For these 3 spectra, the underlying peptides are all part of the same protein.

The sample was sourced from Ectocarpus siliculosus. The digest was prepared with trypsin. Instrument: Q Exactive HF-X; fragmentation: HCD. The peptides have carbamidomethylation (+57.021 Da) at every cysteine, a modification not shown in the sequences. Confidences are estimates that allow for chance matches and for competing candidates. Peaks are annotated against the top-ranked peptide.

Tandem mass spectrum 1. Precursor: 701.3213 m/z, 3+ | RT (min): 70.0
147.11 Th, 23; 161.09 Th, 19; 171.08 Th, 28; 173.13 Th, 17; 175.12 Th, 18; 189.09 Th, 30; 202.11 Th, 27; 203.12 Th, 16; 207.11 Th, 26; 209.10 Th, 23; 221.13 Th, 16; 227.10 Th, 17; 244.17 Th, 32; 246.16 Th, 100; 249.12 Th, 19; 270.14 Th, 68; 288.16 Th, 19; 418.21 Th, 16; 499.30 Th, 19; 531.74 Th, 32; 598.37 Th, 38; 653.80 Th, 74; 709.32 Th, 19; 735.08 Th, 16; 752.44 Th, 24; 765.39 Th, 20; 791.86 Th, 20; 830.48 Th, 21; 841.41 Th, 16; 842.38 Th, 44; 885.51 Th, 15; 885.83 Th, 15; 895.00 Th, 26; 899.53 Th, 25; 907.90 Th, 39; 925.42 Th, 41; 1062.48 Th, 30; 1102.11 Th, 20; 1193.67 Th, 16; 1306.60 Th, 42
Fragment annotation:
y1 +R	175.12
y2 +A	246.16
y4 +GD	418.21
y7 +TFV	765.39
y8 +C	925.42
y9 +H	1062.48
y9^2	531.74
y11 +PF	1306.60
y11^2	653.80
y13^2 +FE	791.86
y14^2 +T	842.38
y15^2 +M	907.90
b2 +ST	189.09
b3 +V	288.16
y12-H2O^2	709.32
b2-H2O	171.08
b3-H2O	270.14
a2	161.09
int(TF-CO)	221.13
int(EP)	227.10
int(TF)	249.12
Sequences that fit:
  STVMTFEPFHCTFVGDAR, probability 99%

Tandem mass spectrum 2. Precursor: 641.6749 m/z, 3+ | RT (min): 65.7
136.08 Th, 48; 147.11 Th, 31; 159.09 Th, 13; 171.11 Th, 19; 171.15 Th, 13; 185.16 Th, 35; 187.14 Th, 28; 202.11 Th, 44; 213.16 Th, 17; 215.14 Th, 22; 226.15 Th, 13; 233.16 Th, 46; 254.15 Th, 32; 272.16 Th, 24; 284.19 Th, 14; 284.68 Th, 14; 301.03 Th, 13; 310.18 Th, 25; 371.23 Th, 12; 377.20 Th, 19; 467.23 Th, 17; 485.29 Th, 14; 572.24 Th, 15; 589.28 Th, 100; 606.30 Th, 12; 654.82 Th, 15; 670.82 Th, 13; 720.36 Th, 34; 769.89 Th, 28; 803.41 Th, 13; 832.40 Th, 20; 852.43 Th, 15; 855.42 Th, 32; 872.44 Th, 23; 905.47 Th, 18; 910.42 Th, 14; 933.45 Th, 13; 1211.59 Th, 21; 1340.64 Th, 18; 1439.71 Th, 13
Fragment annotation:
y1 +K	147.11
y2 +Y	310.18
y9	1211.59
y9^2	606.30
y10 +E	1340.64
y10^2	670.82
y11 +V	1439.71
y11^2	720.36
y12^2 +V	769.89
y15^2 +GTL	905.47
b2 +IG	171.11
b3 +T	272.16
b3-H2O	254.15
int(GTLV)	371.23
imm Y	136.08
imm W	159.09
Sequences that fit:
  IGTLVVETEEDKWIYK, probability 99%

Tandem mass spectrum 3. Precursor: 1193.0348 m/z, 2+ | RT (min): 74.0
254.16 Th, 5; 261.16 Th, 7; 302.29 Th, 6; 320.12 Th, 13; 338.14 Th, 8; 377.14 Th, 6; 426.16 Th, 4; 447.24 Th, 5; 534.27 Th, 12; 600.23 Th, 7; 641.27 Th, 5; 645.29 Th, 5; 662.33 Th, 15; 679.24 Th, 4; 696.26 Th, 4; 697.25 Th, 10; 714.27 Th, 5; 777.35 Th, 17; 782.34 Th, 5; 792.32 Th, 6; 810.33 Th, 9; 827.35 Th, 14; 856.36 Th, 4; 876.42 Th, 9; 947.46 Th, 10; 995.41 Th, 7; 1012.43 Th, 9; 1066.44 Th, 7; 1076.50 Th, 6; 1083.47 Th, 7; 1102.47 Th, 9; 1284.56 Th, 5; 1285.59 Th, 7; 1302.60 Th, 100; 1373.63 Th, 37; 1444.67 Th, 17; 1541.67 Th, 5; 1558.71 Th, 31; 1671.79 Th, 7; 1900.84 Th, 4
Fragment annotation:
y2 +NK	261.16
y3 +W	447.24
y4 +S	534.27
y5 +Q	662.33
y6 +D	777.35
y7 +V	876.42
y8 +A	947.46
y9 +E	1076.50
y11 +PE	1302.60
y12 +A	1373.63
y13 +A	1444.67
y14 +N	1558.71
y15 +I	1671.79
b3 +SSY	338.14
b5 +FD	600.23
b6 +N	714.27
b7 +I	827.35
b9 +NA	1012.43
b10 +A	1083.47
y5-NH3	645.29
y14-NH3	1541.67
b3-H2O	320.12
b6-H2O	696.26
b6-NH3	697.25
b7-NH3	810.33
b9-NH3	995.41
b10-NH3	1066.44
int(FDN)	377.14
int(YFD)	426.16
int(PEEAVD)	641.27
Sequences that fit:
  SSYFDNINAAPEEAVDQSWNK, probability 99%

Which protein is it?
ADP ribosyltransferase domain-containing protein (Esi_0125_0013, D7FIZ4).

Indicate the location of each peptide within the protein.
SSYFDNINAAPEEAVDQSWNK (238-258), STVMTFEPFHCTFVGDAR (306-323), IGTLVVETEEDKWIYK (358-373).

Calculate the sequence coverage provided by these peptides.
A total of 55 of 379 residues (15%).